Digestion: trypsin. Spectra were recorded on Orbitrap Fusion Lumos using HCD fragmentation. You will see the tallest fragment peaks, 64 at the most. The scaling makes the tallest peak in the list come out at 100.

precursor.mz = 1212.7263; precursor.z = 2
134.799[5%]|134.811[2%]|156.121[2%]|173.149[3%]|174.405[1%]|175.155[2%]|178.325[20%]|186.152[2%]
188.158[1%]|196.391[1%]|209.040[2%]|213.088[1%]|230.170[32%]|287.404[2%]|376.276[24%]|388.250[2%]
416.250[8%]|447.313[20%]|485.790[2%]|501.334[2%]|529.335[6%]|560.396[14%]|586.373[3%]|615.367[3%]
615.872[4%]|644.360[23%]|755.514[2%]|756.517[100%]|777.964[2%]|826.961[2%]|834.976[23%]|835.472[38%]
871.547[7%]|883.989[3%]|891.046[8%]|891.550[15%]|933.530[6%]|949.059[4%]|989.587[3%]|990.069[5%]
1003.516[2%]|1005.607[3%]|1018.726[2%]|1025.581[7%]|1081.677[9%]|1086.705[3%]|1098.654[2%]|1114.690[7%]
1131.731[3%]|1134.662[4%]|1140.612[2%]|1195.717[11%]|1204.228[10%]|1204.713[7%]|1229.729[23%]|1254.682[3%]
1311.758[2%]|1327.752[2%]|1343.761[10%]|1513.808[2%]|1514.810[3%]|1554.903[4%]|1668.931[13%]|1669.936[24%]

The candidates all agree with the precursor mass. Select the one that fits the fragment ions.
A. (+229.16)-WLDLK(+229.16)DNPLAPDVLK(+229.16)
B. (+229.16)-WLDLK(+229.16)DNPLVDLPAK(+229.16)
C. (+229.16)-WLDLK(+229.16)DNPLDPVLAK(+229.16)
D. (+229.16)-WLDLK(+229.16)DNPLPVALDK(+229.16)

C.

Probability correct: 0.99
Fragment matches:
y5: 756.517
b10++ M+1: 835.472
cleaved tag: 230.170
y1: 376.276
b10 M+1: 1669.936
b10++: 834.976
b6: 1229.729
b3: 644.360
y2: 447.313
y12++ M+1: 891.550
y3: 560.396
b10: 1668.931
y9: 1195.717
b7: 1343.761
precursor-NH3++: 1204.228
y8: 1081.677
b1: 416.250
y12++: 891.046
b5: 1114.690
y6: 871.547
b2: 529.335
internal DLK(+229.16): 586.373
a5: 1086.705
b13++: 989.587
a2: 501.334
a1: 388.250
internal DP: 213.088